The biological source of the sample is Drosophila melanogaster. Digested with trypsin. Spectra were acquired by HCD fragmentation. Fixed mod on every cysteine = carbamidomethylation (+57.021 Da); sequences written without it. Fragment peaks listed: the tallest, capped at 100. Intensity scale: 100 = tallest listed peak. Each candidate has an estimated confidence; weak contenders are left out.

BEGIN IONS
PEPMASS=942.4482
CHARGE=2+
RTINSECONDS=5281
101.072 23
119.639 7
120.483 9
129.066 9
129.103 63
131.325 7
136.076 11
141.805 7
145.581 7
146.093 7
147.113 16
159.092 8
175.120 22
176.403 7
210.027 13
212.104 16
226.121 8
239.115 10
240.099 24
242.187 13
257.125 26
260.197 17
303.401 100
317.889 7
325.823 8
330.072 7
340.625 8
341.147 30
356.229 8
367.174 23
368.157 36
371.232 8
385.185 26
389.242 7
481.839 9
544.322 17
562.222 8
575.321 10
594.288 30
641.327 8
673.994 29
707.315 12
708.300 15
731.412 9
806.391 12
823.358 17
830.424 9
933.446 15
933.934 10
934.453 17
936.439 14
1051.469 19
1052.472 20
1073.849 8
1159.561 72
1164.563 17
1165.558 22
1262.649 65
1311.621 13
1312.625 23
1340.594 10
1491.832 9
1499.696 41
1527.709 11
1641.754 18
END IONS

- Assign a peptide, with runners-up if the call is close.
  QQQPNEPQGACAWELK
Assignment confidence: firm, 99%

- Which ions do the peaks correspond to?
  1159.561 [y10]; 129.103 [y1-H2O]; 1499.696 [y13]; 368.157 [b3-NH3]; 341.147 [internal PNE]; 257.125 [b2]; 385.185 [b3]; 240.099 [b2-NH3]; 101.072 [a1]; 367.174 [b3-H2O]; 934.453 [y8]; 260.197 [y2]; 147.113 [y1]; 708.300 [b6-NH3]; 242.187 [y2-H2O]; 806.391 [y6]; 707.315 [b6-H2O]; 239.115 [b2-H2O]; 933.934 [parent-NH3²⁺]; 575.321 [y4]; 159.092 [Imm-W]; 371.232 [y3-H2O]; 389.242 [y3]

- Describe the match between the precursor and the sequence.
  The calculated value is m/z 942.4389, and the resulting error is +9.9 ppm.

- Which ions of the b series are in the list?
  b2 and b3.

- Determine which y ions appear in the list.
  y1, y2, y3, y4, y6, y8, y10 and y13.

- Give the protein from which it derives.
  Coiled-coil-helix-coiled-coil-helix domain containing 2, isoform A (Chchd2, Q9VX77), residues 123 to 138.